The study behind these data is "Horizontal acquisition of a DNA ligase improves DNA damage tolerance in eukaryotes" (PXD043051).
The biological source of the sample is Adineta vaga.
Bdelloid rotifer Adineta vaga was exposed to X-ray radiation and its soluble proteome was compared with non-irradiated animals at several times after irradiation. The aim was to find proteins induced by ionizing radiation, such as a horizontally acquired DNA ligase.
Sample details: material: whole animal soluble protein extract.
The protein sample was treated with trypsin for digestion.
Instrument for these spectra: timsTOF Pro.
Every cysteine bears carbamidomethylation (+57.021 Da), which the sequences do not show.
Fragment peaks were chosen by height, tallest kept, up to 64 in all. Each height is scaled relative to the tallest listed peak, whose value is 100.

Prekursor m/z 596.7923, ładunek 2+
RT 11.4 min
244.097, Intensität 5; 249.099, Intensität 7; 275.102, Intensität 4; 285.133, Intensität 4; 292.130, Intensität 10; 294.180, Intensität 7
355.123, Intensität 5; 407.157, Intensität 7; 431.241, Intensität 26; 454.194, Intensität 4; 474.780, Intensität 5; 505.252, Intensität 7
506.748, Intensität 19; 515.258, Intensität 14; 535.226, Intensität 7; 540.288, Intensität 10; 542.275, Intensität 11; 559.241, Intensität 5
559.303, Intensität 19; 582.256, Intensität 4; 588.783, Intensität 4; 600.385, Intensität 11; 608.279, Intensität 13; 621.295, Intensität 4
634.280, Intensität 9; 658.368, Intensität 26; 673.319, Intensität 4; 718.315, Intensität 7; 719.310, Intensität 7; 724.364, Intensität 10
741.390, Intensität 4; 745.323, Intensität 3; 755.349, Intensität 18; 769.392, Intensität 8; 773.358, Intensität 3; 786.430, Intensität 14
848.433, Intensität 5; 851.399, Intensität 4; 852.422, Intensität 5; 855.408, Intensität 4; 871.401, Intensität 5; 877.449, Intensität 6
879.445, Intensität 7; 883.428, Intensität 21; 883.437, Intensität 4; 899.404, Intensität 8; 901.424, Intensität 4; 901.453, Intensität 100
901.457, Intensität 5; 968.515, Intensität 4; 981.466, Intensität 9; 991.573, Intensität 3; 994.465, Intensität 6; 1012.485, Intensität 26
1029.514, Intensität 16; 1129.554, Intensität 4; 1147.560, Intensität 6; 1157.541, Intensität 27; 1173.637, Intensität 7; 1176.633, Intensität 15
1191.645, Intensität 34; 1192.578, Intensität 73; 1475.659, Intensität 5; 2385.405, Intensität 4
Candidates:
1. YQDQVQHFK: 99%
Molecular formula: C54H77N15O16; Calculated monoisotopic mass: 1191.5673 Da; Intensity explained: 55%; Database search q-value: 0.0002
Ions assigned:
294.180  y2
431.241  y3
559.303  y4
658.368  y5
786.430  y6
901.453  y7
1029.514  y8
515.258  y8(2+)
292.130  b2
407.157  b3
634.280  b5
899.404  b7
542.275  y4-NH3
769.392  y6-NH3
883.437  y7-H2O
1012.485  y8-NH3
506.748  y8-NH3(2+)
275.102  b2-NH3
745.323  b6-NH3
1192.578  p
285.133  HF internal